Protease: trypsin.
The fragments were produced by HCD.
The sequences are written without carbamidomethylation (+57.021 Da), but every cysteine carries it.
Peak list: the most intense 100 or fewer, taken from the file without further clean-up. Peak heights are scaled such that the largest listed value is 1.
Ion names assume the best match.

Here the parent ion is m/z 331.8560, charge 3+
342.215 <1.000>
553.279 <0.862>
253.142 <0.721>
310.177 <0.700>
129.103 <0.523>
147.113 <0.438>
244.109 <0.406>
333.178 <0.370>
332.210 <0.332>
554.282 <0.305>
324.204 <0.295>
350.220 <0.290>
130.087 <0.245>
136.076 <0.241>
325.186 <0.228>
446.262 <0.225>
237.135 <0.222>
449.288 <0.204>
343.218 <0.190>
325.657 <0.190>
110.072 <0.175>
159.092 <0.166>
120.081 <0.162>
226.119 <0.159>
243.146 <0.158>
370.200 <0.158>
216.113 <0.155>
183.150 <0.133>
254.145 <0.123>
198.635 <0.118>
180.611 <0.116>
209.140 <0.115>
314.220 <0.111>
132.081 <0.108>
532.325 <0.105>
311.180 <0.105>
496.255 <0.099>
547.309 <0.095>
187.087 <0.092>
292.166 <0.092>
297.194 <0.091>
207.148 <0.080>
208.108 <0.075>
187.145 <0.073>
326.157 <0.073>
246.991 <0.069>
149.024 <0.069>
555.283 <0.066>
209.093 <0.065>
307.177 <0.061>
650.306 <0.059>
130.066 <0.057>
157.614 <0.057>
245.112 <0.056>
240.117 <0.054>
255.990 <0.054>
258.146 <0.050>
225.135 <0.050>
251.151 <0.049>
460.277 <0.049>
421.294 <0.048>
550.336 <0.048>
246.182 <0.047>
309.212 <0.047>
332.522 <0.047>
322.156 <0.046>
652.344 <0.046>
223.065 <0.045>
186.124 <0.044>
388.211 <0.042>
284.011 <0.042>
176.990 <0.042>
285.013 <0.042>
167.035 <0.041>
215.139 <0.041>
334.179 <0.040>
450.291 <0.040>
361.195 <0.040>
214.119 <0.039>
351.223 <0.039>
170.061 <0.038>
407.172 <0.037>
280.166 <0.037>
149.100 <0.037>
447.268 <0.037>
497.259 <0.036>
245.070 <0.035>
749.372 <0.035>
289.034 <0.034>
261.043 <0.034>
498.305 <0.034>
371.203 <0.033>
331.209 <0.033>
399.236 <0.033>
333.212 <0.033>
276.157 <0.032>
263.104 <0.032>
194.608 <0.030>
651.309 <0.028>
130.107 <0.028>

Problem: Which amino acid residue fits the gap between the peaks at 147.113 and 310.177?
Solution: Gap 163.064: tyrosine (Y), residue mass 163.063.

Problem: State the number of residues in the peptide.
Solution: Residue count: 8.

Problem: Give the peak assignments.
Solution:
  129.103 y(1)-H2O
  130.087 y(1)-NH3
  130.107 y(1)-H2O 13C
  136.076 imm. Y
  147.113 y(1)
  159.092 imm. W
  186.124 int(NV-CO)
  214.119 int(NV)
  216.113 int(GW-CO)
  225.135 b(2)-H2O
  226.119 b(2)-NH3
  240.117 y(3)-NH3++
  243.146 b(2)
  244.109 int(GW)
  245.112 int(GW) 13C
  292.166 y(2)-H2O
  310.177 y(2)
  311.180 y(2) 13C
  314.220 a(3)
  324.204 b(3)-H2O
  325.186 b(3)-NH3
  342.215 b(3)
  343.218 b(3) 13C
  407.172 int(GWY)
  496.255 y(3)
  497.259 y(3) 13C
  498.305 b(5)
  553.279 y(4)
  554.282 y(4) 13C
  555.283 y(4) 13C2
  652.344 y(5)

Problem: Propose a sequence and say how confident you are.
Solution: KNVVGWYK (99%)

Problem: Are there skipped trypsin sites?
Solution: 1 (after K1).

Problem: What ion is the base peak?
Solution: The ion observed at m/z 342.215 is b(3). It represents the first 3 residues (KNV), charge 1+.

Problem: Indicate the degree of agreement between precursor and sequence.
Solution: The calculated m/z is 331.8554, so the error is +1.8 ppm.